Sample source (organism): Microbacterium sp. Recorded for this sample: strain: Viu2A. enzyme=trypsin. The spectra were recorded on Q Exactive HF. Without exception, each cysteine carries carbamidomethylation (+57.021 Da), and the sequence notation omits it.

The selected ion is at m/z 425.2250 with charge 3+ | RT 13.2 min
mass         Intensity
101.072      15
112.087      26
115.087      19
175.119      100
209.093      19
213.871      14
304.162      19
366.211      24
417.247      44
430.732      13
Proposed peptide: QREESARLER
P(correct): 99%
PTMs: none
Theoretical neutral mass: 1272.6535 Da
Precursor error: -0.2 ppm
Neutral mass: 1272.653 Da
Order taken from the database: Q1-E3, S5-R7
Explained peaks:
* 101.07 = a1
* 112.09 = R-NH3 immonium
* 175.12 = y1
* 304.16 = y2
* 366.21 = y6(2+)
* 417.25 = y3
* 430.73 = y7(2+)